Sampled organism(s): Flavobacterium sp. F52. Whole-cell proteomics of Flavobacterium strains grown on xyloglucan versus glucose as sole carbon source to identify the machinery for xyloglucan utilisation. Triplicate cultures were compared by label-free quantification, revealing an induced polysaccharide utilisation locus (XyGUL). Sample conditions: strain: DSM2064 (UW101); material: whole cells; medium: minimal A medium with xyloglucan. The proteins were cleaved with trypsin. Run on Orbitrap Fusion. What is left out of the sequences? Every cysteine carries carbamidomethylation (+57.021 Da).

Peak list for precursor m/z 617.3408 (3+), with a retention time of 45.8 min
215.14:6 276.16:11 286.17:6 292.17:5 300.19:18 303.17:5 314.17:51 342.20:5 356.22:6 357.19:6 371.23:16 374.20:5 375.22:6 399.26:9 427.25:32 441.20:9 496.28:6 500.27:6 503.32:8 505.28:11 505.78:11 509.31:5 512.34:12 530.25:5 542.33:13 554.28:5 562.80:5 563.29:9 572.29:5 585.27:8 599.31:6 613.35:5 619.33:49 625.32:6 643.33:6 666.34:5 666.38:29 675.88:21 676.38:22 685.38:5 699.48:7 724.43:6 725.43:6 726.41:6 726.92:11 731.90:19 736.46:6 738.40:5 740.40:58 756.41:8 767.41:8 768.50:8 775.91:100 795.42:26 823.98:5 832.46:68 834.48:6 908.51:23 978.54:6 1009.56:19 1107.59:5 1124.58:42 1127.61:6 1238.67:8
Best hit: SVIAEIIDTLEYKVEK (confidence 0.50); alternatively SVLAEIIDTLEYKVEK (confidence 0.50)
Identified fragments (best match):
- y13 2+, 775.91
- y14 2+, 832.46
- y12 2+, 740.40
- internal IAE, 314.17
- y10 2+, 619.33
- y9, 1124.58
- internal IAEI, 427.25
- y5, 666.38
- y6, 795.42
- y7, 908.51
- y11 2+ isotope, 676.38
- y11 2+, 675.88
- y8, 1009.56
- b3, 300.19
- b4, 371.23
- y8 2+ isotope, 505.78
- y8 2+, 505.28
- y2, 276.16
- y4, 503.32
- y13-NH3 2+, 767.41
- internal EII, 356.22
- b5, 500.27
- y3, 375.22
- y8-H2O 2+, 496.28
- internal YK, 292.17
- y9 2+, 562.80
- y9-NH3 2+, 554.28
- b13 2+, 738.40
- internal IID, 342.20
- b6, 613.35